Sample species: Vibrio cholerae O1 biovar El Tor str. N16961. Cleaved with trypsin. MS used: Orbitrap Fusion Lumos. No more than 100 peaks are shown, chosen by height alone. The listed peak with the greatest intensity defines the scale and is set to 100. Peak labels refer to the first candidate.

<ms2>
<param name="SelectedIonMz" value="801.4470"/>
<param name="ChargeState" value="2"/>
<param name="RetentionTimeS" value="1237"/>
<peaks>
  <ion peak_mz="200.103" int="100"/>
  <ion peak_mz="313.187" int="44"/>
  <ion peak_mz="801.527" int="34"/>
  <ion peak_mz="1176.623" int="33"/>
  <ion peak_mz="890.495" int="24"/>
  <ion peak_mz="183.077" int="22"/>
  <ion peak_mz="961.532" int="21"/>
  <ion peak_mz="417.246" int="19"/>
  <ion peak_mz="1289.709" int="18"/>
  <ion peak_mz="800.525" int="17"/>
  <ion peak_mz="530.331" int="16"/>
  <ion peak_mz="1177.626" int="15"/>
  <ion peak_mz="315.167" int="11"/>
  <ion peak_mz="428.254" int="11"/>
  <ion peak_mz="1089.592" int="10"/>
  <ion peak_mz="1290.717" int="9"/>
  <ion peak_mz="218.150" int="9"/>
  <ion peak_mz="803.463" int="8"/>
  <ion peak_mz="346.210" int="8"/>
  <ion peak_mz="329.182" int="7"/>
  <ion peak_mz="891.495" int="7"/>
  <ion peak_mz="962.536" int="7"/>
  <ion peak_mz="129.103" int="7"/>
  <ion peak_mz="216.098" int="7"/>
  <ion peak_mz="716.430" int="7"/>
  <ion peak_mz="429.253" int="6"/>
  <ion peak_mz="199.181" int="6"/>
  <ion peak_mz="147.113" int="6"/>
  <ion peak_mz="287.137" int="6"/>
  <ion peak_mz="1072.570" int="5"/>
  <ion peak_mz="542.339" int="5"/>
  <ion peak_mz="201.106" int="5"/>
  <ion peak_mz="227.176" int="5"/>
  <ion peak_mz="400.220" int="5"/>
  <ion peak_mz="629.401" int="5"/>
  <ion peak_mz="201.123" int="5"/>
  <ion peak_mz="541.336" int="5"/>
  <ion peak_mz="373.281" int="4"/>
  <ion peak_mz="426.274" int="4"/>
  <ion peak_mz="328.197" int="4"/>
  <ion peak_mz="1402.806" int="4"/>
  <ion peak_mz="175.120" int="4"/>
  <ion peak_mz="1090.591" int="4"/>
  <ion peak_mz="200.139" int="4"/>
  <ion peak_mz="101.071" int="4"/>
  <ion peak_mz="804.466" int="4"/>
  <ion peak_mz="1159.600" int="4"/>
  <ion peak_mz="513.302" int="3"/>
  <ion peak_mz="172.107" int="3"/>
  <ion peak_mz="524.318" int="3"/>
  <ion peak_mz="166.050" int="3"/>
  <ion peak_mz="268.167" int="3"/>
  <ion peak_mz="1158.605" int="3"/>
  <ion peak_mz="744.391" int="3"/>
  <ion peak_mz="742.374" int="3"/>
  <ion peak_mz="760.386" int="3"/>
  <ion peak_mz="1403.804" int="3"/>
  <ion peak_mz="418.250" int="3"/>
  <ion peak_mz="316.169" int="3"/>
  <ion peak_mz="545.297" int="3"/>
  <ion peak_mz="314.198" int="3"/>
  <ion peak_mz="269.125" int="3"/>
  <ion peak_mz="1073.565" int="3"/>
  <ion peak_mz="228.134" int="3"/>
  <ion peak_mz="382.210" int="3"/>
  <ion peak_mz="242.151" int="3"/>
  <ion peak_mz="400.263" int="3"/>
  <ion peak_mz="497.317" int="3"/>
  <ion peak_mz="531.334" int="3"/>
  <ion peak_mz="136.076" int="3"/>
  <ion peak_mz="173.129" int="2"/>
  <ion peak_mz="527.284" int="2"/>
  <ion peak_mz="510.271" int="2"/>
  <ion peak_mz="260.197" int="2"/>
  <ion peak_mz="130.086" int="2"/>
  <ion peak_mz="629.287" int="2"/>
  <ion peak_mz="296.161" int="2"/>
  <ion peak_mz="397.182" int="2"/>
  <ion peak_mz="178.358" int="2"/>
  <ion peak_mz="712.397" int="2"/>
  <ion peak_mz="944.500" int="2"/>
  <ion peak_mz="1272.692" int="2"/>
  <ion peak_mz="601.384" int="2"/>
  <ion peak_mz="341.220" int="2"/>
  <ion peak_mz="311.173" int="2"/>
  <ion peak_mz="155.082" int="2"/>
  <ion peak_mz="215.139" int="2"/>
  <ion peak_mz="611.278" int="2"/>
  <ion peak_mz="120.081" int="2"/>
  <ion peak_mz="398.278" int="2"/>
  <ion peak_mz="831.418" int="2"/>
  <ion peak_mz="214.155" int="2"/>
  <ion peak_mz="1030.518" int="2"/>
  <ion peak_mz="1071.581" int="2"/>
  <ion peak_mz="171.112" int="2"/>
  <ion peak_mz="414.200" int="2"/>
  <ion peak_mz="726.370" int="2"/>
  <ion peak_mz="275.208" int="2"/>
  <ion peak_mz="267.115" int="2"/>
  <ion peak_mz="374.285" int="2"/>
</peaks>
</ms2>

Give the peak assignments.
101.07: imm. Q
129.10: y(1)-H2O
130.09: y(1)-NH3
147.11: y(1)
172.11: a(2)
183.08: b(2)-NH3
199.18: IL-CO internal
200.10: b(2)
200.14: y(2)-H2O
201.11: b(2) 13C
201.12: y(2)-NH3
214.16: QI-CO internal
216.10: SQ internal
218.15: y(2)
227.18: IL internal
242.15: QI internal
269.13: SQA-H2O internal
287.14: SQA internal
296.16: b(3)-NH3
313.19: b(3)
328.20: y(3)-H2O
329.18: y(3)-NH3
346.21: y(3)
398.28: a(4)
400.22: y(4)-NH3
417.25: y(4)
418.25: y(4) 13C
426.27: b(4)
513.30: b(5)
530.33: y(5)
531.33: y(5) 13C
545.30: y(11)^2+
629.40: y(6)
712.40: b(7)
716.43: y(7)
803.46: y(8)
804.47: y(8) 13C
890.50: y(9)
891.50: y(9) 13C
944.50: y(10)-NH3
961.53: y(10)
962.54: y(10) 13C
1071.58: y(11)-H2O
1072.57: b(11)
1073.57: b(11) 13C
1089.59: y(11)
1090.59: y(11) 13C
1158.61: y(12)-H2O
1159.60: y(12)-NH3
1176.62: y(12)
1177.63: y(12) 13C
1272.69: y(13)-NH3
1289.71: y(13)
1290.72: y(13) 13C

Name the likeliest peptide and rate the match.
AQILSQASSSVLAQAK
How sure: almost certain
Next best: none found

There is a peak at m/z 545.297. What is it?
Identity of m/z 545.297: y(11)^2+ - the last 11 residues (QASSSVLAQAK), charge 2+.